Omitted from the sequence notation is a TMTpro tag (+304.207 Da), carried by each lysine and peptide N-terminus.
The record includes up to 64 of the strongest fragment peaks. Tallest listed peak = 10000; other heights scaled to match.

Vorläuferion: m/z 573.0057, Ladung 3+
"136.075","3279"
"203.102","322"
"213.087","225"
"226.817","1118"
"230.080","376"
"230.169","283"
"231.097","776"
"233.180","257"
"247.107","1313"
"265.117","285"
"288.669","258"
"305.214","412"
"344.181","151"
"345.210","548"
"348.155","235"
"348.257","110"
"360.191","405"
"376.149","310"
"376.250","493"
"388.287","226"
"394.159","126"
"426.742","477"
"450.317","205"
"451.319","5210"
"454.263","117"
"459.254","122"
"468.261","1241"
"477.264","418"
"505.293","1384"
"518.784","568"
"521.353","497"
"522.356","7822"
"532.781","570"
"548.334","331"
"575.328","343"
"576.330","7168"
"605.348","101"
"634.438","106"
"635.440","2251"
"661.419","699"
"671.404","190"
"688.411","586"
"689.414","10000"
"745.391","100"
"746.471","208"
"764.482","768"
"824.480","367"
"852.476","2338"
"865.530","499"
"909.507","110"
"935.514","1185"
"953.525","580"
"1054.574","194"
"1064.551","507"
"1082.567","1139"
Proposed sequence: AEALYTEIAK (0.99)
Precursor mass error: -0.1 ppm
Matched intensity: 85%
Protein: Uncharacterized protein (Bd2030, Q6MLI0)
Position in protein: 231-240
Species: Bdellovibrio bacteriovorus
Order not shown by the fragments: none
Labelled peaks:
- immonium Y, 136.075
- TE-CO internal, 203.102
- TE-H2O internal, 213.087
- TE internal, 231.097
- YT-H2O internal, 247.107
- YT internal, 265.117
- tag ion, 305.214
- TEI internal, 344.181
- a1, 348.257
- YTE-H2O internal, 376.149
- b1, 376.250
- YTE internal, 394.159
- y1, 451.319
- b2, 505.293
- y2, 522.356
- a3, 548.334
- b3, 576.330
- y3, 635.440
- a4, 661.419
- b4-H2O, 671.404
- b4, 689.414
- y4-H2O, 746.471
- y4, 764.482
- a5, 824.480
- b5, 852.476
- y5, 865.530
- b6-H2O, 935.514
- b6, 953.525
- a7, 1054.574
- b7-H2O, 1064.551
- b7, 1082.567

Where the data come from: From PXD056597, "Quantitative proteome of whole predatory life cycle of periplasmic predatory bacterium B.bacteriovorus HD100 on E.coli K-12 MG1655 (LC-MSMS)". Organism: Bdellovibrio bacteriovorus HD100. Proteins were subjected to digestion with trypsin. Instrument for these spectra: Orbitrap Fusion Lumos.